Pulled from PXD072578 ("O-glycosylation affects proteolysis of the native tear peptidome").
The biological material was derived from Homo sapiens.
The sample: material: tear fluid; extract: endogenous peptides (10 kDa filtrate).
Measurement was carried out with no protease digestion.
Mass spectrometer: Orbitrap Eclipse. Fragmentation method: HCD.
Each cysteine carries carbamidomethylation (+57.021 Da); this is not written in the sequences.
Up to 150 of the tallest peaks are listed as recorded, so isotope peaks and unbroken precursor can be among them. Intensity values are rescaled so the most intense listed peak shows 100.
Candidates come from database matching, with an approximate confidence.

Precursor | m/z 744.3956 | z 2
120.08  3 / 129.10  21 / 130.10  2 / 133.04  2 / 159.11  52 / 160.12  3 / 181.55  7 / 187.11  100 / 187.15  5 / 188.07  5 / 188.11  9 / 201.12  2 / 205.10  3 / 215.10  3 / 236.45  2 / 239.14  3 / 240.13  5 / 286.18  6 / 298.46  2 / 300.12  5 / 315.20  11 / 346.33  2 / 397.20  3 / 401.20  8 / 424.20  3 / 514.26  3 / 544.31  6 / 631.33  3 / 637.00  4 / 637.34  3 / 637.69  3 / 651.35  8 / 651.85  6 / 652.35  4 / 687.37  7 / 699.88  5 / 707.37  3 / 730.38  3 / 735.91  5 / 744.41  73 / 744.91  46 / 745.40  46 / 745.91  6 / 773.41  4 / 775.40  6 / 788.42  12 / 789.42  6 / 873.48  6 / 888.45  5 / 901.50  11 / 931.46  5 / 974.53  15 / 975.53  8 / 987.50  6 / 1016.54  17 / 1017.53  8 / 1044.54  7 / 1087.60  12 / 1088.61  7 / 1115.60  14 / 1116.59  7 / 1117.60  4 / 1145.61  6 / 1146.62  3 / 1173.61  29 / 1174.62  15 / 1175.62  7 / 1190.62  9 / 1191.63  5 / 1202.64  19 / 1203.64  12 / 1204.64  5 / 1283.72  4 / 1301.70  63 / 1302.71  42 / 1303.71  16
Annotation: y3 +KPA (315.20), y7 (873.48), y8 +T (974.53), y9 +L (1087.60), y9++ (544.31), y10 +D (1202.64), b2 +SV (187.11), b3 +V (286.18), b4 +D (401.20), b8 (931.46), b9 +L (1044.54), b10 +E (1173.61), b11 +K (1301.70), b11++ (651.35), b12++ +P (699.88), b9-NH3++ (514.26), a2 (159.11), a10 (1145.61), prec++ (744.41), a2 iso1 (160.12), b2 iso1 (188.11), b11++ iso1 (651.85), b11++ iso2 (652.35), prec++ iso1 (744.91), y8 iso1 (975.53), y9 iso1 (1088.61), a10 iso1 (1146.62), b10 iso1 (1174.62), b10 iso2 (1175.62), y10 iso1 (1203.64), y10 iso2 (1204.64), b11 iso1 (1302.71), b11 iso2 (1303.71)
Putative IDs: {"SVVDLTCRLEKPA": "99%"}
Chemical formula: C63H110N18O21S | Theoretical neutral mass: 1486.7814 Da | Explained intensity: 69% | Bond coverage: 10 of 12 | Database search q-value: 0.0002 | Source protein: Glyceraldehyde-3-phosphate dehydrogenase (GAPDH, P04406) | Position in protein: 241-253 | Stretches of unproven order: S1-V2, C7-R8